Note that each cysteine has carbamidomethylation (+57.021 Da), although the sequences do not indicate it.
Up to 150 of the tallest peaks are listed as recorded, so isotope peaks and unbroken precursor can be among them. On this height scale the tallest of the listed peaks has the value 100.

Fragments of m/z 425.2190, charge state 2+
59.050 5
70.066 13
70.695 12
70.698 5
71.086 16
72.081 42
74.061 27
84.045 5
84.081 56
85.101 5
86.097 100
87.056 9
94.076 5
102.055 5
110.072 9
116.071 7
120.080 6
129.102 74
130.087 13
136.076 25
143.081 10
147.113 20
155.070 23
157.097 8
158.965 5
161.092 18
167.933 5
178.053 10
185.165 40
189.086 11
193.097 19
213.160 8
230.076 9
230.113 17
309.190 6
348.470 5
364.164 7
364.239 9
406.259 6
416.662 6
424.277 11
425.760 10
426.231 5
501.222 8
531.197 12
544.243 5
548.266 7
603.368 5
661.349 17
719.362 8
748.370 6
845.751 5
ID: TSIENASK [near certain]
Intensity explained: 47%
Bond coverage: 3 of 7
Source protein: Ribosomal RNA large subunit methyltransferase F (rlmF, A5FHX5)
Neutral mass: 848.423 Da
Labelled peaks:
mz,ion
74.06,a1
84.05,imm E-H2O
84.08,imm K-NH3
86.10,imm L/I
87.06,imm N
102.06,imm E
129.10,y1-H2O
130.09,y1-NH3
147.11,y1
161.09,a2
189.09,b2
548.27,y5
661.35,y6

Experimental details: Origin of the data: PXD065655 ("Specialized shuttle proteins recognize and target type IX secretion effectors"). In terms of species, the sample is from Flavobacterium johnsoniae. Digestion: trypsin. Acquired on Q Exactive Plus. These are deconvoluted peaks, so an ion of higher charge, the precursor included, can appear at its 1+ m/z.